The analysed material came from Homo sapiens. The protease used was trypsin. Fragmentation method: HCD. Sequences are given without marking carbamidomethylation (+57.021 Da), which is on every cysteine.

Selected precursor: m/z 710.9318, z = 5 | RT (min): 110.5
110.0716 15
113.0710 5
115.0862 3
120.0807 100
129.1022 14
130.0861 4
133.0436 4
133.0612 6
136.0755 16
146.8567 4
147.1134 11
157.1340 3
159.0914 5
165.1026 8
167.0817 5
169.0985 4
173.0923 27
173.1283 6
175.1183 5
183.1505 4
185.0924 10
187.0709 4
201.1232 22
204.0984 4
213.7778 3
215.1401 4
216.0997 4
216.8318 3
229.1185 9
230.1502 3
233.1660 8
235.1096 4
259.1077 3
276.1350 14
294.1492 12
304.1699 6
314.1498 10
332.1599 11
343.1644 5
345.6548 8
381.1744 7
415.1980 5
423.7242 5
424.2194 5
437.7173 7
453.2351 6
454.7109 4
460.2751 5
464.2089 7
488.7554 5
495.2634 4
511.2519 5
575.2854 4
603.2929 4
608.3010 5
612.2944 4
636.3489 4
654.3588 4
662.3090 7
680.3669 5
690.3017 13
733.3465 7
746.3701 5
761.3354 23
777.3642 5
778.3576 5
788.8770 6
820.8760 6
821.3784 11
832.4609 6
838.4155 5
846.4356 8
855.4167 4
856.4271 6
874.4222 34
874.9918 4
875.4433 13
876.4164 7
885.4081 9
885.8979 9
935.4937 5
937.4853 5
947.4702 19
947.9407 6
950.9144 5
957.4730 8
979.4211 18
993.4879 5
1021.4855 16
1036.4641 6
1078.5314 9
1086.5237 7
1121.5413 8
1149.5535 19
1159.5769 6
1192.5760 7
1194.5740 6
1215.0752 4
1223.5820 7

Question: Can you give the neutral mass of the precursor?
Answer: 3549.623 Da, the result of (m/z minus 1.00728) times 5.

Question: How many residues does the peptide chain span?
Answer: 30 residues long.

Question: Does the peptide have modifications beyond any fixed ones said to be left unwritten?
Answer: Yes, it bears oxidation on M29.

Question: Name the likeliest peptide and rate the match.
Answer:
#1 FRCPEALFQPSFLGMESCGIHETTFNSIM[Oxidation]K (firm, 99%)

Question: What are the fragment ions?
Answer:
  120.0807 F immonium
  874.4222 b(7)
  761.3354 b(6)
  201.1232 int(SI)
  1149.5535 b(9)
  979.4211 y(17)²⁺
  1021.4855 b(8)
  110.0716 H immonium
  276.1350 int(FQ)
  129.1022 y(1)-H2O
  690.3017 b(5)
  294.1492 y(2)
  821.3784 y(14)²⁺ M+1
  332.1599 int(PSF)
  147.1134 y(1)
  314.1498 int(PSF-H2O)
  185.0924 int(PS)
  885.4081 y(15)²⁺
  846.4356 a(7)
  957.4730 y(8)
  345.6548 b(5)²⁺
  1223.5820 y(10)
  662.3090 a(5)
  1086.5237 y(9)
  733.3465 a(6)
  437.7173 b(7)²⁺
  464.2089 b(3)
  381.1744 b(6)²⁺
  1159.5769 y(10)-CH4SO
  173.1283 int(SI-CO)
  820.8760 y(14)²⁺
  788.8770 b(13)-NH3²⁺
  856.4271 y(7)
  608.3010 y(5)
  777.3642 y(13)²⁺
  167.0817 int(PS-H2O)
  950.9144 y(16)²⁺
  838.4155 y(7)-H2O
  511.2519 b(8)²⁺
  612.2944 y(10)²⁺
  130.0861 y(1)-NH3
  575.2854 b(9)²⁺
  133.0436 C(cam) immonium
  603.2929 y(10)-H2O²⁺
  235.1096 int(SF)
  230.1502 y(2)-CH4SO

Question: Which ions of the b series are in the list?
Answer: b3, b5, b6, b7, b8 and b9.

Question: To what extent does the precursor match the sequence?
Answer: Error in ppm: +1.0 (calculated m/z 710.9311).

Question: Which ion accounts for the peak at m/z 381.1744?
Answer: The ion observed at m/z 381.1744 is b(6)²⁺. It represents the first 6 residues (FRCPEA), charge 2+.

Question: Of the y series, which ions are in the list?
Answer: y1, y2, y5, y7, y8, y9, y10, y13, y14, y15, y16 and y17.